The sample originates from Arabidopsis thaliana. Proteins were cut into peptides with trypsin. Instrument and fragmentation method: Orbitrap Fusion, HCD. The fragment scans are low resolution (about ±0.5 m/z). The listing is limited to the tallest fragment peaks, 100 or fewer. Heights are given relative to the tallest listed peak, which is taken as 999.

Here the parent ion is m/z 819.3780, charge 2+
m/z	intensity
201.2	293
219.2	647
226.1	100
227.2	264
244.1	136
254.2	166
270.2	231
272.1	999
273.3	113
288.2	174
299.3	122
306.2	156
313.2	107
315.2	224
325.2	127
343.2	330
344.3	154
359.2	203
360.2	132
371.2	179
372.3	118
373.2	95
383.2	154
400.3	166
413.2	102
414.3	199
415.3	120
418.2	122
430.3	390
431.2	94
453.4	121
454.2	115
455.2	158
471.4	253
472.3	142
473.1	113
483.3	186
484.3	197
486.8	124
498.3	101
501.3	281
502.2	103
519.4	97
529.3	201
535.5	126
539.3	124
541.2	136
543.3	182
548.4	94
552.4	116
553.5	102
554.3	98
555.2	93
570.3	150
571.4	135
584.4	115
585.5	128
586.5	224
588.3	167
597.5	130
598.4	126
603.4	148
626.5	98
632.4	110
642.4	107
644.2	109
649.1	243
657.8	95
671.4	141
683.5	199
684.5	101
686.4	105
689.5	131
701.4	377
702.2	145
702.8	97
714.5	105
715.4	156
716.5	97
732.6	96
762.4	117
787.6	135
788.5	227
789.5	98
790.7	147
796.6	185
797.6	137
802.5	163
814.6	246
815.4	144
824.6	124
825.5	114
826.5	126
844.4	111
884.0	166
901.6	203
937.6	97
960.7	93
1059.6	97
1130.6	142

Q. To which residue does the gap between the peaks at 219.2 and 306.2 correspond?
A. The gap amounts to 87.0; the matching residue is serine (S) at residue mass 87.0.

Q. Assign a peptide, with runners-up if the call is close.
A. TAVAQDDISGDGTTSTV (0.99)

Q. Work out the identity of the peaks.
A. 219.2 -> y2, 306.2 -> y3, 824.6 -> y9, 937.6 -> y10, 272.1 -> b3, 343.2 -> b4, 471.4 -> b5, 586.5 -> b6, 701.4 -> b7, 814.6 -> b8, 901.6 -> b9, 1130.6 -> b12, 254.2 -> b3-H2O, 453.4 -> b5-H2O, 683.5 -> b7-H2O, 796.6 -> b8-H2O, 315.2 -> a4, 815.4 -> b8+i

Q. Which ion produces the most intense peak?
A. You are looking at b3 at m/z 272.1, which corresponds to the first 3 residues (TAV), charge 1+.

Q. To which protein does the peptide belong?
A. T-complex protein 1 subunit zeta 1 (CCT6A, Q9M888), residues 79 to 95; it is shared, with other genes numbering 4.

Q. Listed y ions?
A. y2, y3, y9 and y10.

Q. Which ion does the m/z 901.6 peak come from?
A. Peak m/z 901.6 -> b9: the first 9 residues (TAVAQDDIS), charge 1+.